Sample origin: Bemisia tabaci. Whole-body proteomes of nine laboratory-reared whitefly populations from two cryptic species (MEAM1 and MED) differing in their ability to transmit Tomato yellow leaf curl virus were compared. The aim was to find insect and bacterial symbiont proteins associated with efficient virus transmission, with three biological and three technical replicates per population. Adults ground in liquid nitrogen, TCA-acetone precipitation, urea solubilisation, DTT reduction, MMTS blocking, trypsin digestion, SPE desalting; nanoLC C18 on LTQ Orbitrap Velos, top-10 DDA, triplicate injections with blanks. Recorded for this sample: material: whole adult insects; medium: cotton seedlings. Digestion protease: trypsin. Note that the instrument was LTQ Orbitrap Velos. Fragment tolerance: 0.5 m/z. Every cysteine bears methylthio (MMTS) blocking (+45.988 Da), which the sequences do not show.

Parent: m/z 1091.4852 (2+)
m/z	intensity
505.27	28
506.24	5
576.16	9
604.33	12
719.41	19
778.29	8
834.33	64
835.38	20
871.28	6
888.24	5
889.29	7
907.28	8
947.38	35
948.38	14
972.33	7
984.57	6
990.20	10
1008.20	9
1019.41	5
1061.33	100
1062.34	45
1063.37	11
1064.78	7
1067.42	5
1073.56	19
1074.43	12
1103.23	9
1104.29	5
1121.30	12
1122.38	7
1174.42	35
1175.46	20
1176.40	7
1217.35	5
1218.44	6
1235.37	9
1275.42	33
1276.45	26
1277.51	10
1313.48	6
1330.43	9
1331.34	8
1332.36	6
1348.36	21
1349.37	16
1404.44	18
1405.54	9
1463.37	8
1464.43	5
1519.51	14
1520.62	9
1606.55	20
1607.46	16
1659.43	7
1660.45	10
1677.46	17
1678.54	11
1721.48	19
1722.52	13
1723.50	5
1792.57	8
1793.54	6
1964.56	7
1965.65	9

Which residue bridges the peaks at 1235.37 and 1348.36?
A difference of 112.99 is observed; it matches leucine or isoleucine (L/I), residue mass 113.08.

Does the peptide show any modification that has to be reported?
No, none to report.

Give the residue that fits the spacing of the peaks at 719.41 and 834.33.
The gap comes to 114.92. The residue that fits is aspartate (D), residue mass 115.03.

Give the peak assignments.
505.27 y5, 604.33 y6 +V, 719.41 y7 +D, 834.33 y8 +D, 947.38 y9 +I, 1061.33 y10 +N, 1174.42 y11 +L, 1275.42 y12 +T, 1404.44 y13 +E, 1519.51 y14 +D, 1606.55 y15 +S, 1721.48 y16 +D, 1792.57 y17 +A, 1019.41 y20++ +ASS, 576.16 b7, 778.29 b9 +SD, 907.28 b10 +E, 1008.20 b11 +T, 1121.30 b12 +L, 1235.37 b13 +N, 1348.36 b14 +I, 1463.37 b15 +D, 1677.46 b17 +DV, 1964.56 b20 +SAE, 889.29 b10-H2O, 990.20 b11-H2O, 1103.23 b12-H2O, 1217.35 b13-H2O, 1218.44 b13-NH3, 1330.43 b14-H2O, 1659.43 b17-H2O, 1660.45 b17-NH3, 506.24 y5 iso1, 835.38 y8 iso1, 948.38 y9 iso1, 1062.34 y10 iso1, 1104.29 b12-H2O iso1, 1122.38 b12 iso1, 1175.46 y11 iso1, 1276.45 y12 iso1, 1349.37 b14 iso1, 1405.54 y13 iso1, 1464.43 b15 iso1, 1520.62 y14 iso1, 1607.46 y15 iso1, 1678.54 b17 iso1, 1722.52 y16 iso1, 1793.54 y17 iso1, 1965.65 b20 iso1

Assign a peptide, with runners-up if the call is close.
SGASSADSDETLNIDDVSAEAK - very high